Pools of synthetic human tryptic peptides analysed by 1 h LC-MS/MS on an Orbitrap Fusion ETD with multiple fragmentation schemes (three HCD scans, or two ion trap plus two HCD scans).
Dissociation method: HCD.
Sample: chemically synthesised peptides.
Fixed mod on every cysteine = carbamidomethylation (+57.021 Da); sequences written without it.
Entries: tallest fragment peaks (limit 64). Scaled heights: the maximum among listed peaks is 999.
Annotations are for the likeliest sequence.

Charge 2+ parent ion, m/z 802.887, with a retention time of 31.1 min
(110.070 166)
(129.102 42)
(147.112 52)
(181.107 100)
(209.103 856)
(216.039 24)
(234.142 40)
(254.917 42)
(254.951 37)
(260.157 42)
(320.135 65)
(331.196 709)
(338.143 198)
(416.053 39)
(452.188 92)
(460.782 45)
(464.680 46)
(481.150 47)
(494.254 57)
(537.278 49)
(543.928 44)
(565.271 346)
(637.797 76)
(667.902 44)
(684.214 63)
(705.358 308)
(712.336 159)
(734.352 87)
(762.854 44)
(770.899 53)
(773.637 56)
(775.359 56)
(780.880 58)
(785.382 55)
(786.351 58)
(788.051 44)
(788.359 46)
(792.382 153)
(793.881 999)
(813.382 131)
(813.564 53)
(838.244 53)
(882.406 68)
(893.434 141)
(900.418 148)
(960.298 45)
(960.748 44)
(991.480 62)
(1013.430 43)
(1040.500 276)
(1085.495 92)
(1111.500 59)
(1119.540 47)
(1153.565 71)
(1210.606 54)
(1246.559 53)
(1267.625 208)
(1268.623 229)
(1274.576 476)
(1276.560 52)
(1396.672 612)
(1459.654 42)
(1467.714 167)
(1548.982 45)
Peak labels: 147.11 -> y1, 234.14 -> y2, 331.20 -> y3, 494.25 -> y4, 705.36 -> y6, 792.38 -> y7, 893.43 -> y8, 1040.50 -> y9, 1210.61 -> y11, 1267.63 -> y12, 1396.67 -> y13, 1467.71 -> y14, 734.35 -> y14^2+, 209.10 -> b2, 338.14 -> b3, 452.19 -> b5, 565.27 -> b6, 712.34 -> b7, 813.38 -> b8, 900.42 -> b9, 1111.50 -> b11, 1274.58 -> b12, 637.80 -> b12^2+, 129.10 -> y1-H2O, 775.36 -> y7-NH3, 320.14 -> b3-H2O, 882.41 -> b9-H2O, 181.11 -> a2, 537.28 -> a6, 793.88 -> precursor-H2O^2+, 110.07 -> H immonium, 1268.62 -> y12 isotope
Top hit: HAEGGIFTSPNYPSK 99%
Calculated mass: 1603.7631 Da
Share of listed intensity explained: 82%
Residues whose order the peaks leave open: P10-N11